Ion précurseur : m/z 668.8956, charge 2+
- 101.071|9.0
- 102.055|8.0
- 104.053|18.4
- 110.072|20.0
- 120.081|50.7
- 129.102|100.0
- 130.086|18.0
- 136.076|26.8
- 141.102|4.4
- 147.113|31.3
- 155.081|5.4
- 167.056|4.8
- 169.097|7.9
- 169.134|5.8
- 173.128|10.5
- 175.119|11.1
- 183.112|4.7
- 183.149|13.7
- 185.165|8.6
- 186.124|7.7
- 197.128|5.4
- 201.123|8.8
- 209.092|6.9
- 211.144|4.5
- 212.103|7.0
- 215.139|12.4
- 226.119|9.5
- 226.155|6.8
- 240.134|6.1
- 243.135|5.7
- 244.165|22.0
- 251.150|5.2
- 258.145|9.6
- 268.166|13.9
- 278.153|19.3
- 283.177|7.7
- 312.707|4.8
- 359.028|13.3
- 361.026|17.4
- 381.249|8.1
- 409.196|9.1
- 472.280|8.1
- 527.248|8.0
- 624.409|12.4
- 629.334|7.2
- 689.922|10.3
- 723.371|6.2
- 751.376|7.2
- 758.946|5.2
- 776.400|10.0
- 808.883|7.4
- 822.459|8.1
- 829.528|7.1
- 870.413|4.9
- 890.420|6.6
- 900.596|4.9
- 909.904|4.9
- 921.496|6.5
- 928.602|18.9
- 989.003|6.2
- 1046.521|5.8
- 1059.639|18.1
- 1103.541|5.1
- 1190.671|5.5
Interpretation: VIVRFLTVMMK
Assignment confidence: 90%
PTMs: none
Formula: C62H109N15O13S2
Calculated monoisotopic mass: 1335.7771 Da
Mass error: -0.3 ppm
Intensity explained: 40%
Precursor neutral mass: 1335.777 Da
Residues whose order the peaks leave open: V1-T7
Peak assignments: 129.102 [y1-H2O], 120.081 [Imm-F], 147.113 [y1], 278.153 [y2], 928.602 [b8], 104.053 [Imm-M], 1059.639 [b9], 130.086 [y1-NH3], 409.196 [y3], 185.165 [a2], 829.528 [b7], 1190.671 [b10]

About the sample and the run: The sample comes from Mus musculus. Sample conditions: strain: NRAS-mutated mouse melanoma cells; material: cultured melanoma cells; medium: HAM F-12 with 10% fetal bovine serum; extract: anti-ARAF immunoprecipitation, on-bead tryptic digest. Proteolysis: trypsin. Mass spectrometer: Q Exactive HF-X. Fragmentation method: HCD.